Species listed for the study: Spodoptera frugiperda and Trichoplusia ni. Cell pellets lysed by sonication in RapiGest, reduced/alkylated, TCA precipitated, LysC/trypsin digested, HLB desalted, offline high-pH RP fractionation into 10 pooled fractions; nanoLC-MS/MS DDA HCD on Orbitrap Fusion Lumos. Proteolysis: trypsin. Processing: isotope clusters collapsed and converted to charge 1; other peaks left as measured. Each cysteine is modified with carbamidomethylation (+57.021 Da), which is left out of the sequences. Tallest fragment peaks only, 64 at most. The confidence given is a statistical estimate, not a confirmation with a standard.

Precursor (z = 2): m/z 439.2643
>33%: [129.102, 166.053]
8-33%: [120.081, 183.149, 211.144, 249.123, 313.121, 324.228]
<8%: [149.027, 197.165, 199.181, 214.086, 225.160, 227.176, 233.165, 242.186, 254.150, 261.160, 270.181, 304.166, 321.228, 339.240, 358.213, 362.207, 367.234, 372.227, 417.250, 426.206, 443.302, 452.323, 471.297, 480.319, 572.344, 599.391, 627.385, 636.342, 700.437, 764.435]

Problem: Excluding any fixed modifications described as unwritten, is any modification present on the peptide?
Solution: Yes, the following: oxidation on M7.

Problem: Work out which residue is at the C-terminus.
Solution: M = methionine.

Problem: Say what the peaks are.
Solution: Imm-F 120.081 | y1 166.053 | b2-NH3 225.160 | b2 242.186 | y2-CH4SO 249.123 | y2 313.121 | b3-H2O 321.228 | internal PIL 324.228 | b3 339.240 | y3-CH4SO 362.207 | y3 426.206 | b4 452.323 | internal PILF 471.297 | y5-CH4SO 572.344 | y5 636.342 | y6-CH4SO 700.437 | y6 764.435

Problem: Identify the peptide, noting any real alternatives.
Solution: IKPILFM(+15.99) (prob. 0.99)

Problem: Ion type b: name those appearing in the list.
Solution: b2, b3 and b4.